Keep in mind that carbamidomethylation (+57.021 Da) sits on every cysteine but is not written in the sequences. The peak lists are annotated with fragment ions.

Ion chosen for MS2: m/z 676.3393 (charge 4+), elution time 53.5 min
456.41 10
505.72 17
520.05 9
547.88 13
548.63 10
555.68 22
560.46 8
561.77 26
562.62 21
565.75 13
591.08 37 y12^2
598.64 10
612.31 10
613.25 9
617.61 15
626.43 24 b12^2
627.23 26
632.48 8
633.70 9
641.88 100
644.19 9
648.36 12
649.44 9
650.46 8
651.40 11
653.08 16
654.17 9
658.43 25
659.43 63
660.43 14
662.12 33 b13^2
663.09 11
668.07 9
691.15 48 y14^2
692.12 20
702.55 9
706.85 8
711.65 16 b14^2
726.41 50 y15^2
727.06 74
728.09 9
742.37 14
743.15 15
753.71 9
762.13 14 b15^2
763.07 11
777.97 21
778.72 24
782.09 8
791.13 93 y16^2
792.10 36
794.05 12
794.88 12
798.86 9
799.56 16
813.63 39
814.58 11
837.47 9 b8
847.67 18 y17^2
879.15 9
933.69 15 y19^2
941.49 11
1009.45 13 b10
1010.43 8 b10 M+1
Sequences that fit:
* SLHELAGEGDLEAVTAALEAGADVHAR, probability 90%
Mods: none; Elemental formula: C114H184N34O42; Calculated monoisotopic mass: 2701.3307 Da; Precursor error: -1.0 ppm; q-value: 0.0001; Organism: Chlamydomonas reinhardtii; Observed mass: 2701.328 Da; Order not shown by the fragments: S1-E8, G9-D10, A16-R27

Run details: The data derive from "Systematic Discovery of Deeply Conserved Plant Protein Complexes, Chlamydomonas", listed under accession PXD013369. The sample comes from Chlamydomonas reinhardtii. The peptides result from digestion with trypsin. Dissociation method: CID. Expect fragment mass errors of up to 0.5 m/z.